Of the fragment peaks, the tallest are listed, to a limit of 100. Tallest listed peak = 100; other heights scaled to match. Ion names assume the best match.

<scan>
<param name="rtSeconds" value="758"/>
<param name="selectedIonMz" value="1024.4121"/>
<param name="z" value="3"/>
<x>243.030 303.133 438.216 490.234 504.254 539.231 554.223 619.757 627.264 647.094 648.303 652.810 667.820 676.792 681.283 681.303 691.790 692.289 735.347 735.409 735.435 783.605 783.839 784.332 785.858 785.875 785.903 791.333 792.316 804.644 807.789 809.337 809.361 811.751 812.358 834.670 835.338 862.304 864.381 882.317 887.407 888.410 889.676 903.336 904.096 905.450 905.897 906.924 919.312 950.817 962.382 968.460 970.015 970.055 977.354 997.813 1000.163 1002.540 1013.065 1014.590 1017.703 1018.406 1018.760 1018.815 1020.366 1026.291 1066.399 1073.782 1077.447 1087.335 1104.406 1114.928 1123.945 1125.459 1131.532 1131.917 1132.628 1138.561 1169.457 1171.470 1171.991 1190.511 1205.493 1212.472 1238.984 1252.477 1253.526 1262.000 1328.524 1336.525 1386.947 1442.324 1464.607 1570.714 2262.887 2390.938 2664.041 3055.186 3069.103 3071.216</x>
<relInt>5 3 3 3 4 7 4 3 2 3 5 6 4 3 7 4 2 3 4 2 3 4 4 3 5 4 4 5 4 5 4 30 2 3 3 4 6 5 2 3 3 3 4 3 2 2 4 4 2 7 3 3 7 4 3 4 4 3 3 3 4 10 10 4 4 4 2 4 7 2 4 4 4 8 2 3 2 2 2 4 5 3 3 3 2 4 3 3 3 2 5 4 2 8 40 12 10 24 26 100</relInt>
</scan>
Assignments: 303.133 = b3, 504.254 = y5, 554.223 = y11-H2O++, 627.264 = y12++, 648.303 = y7, 681.283 = b6, 735.347 = y8, 783.839 = y15++, 791.333 = b7-H2O, 792.316 = b7-NH3, 809.337 = b7, 864.381 = y9, 1018.406 = precursor-H2O+++, 1125.459 = y11, 1253.526 = y12, 2262.887 = y20, 2390.938 = y21, 3071.216 = precursor
Possible peptides:
* QSSYSQQPY[Phospho]NNQGQQQNM[Oxidation]ESSGSQGGR (prob. 90%)
Mods: phosphorylation on Y9 and oxidation on M18
Calculated monoisotopic mass: 3070.2108 Da
Matched intensity: 41%
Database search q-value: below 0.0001
Source protein: TATA-binding protein-associated factor 2N (TAF15, Q92804)
Protein positions: 75-101
Taxon: Homo sapiens
Precursor neutral mass: 3070.214 Da
Residues the ladder does not order: Q1-S3, Y4-Q6, P8-Q12, G13-Q15, N17-M18, S21-G22, S23-R27

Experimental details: The sample was taken from Homo sapiens. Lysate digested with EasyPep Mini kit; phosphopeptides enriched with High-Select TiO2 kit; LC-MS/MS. Sample conditions: strain: HEK293T; material: cell lysate; extract: TiO2 phosphopeptide enrichment. Proteolysis: trypsin.